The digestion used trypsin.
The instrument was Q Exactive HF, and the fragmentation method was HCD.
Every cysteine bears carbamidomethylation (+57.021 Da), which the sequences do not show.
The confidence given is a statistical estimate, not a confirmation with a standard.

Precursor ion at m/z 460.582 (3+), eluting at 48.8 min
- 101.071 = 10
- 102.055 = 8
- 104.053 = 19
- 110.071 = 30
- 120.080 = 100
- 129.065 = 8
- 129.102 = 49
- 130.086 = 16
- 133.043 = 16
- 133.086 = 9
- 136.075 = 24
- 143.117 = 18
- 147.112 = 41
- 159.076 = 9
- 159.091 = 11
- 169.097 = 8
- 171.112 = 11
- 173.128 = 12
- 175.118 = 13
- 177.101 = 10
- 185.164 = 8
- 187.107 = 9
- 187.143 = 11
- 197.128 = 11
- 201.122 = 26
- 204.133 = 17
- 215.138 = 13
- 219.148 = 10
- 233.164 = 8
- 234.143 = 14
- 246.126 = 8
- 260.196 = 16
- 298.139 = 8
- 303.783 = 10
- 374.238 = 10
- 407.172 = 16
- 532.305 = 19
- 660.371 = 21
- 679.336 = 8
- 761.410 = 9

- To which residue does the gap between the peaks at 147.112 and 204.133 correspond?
  Observed difference: 57.021. Matching residue: glycine (G). Residue mass: 57.021.

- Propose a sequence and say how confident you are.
  FVCLVTGAASGLGK
Probability correct: 99%
Runners-up: none close

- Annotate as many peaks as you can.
  Imm-F = 120.080 | y1-H2O = 129.102 | y1-NH3 = 130.086 | Imm-C(cam) = 133.043 | y1 = 147.112 | y2-NH3 = 187.107 | y2 = 204.133 | a2 = 219.148 | y4 = 374.238 | b3 = 407.172 | y6 = 532.305 | y9 = 761.410

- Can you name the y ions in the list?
  y1, y2, y4, y6 and y9.